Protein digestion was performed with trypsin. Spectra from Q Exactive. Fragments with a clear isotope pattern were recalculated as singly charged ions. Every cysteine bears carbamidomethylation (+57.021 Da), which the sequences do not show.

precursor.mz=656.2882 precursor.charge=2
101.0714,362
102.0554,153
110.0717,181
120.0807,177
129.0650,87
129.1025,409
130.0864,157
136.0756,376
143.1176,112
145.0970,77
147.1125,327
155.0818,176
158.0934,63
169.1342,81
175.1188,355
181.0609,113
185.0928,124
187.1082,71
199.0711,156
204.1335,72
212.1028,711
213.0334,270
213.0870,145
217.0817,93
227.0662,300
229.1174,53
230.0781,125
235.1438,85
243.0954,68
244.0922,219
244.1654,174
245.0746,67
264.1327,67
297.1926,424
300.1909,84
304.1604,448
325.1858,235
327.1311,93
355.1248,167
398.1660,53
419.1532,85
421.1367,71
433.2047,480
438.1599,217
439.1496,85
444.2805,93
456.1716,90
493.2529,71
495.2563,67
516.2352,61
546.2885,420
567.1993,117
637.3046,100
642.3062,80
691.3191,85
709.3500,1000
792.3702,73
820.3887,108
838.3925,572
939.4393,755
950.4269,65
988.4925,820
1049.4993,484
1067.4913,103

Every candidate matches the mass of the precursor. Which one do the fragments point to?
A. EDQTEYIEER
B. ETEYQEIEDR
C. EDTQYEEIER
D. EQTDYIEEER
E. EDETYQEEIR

EDQTEYIEER, candidate A. The number of matched b and y ions is 9 for A, 1 for B, 6 for C, 4 for D and 4 for E.

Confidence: very high, 99%
Assignments: Imm-Q at 101.0714 | a1 at 102.0554 | Imm-Y at 136.0756 | y1-NH3 at 158.0934 | y1 at 175.1188 | a2 at 217.0817 | b2-H2O at 227.0662 | internal DQ at 244.0922 | b2 at 245.0746 | y2 at 304.1604 | b3-H2O at 355.1248 | y3 at 433.2047 | b4-H2O at 456.1716 | y4 at 546.2885 | y5 at 709.3500 | y6-H2O at 820.3887 | y6 at 838.3925 | y7 at 939.4393 | y8 at 1067.4913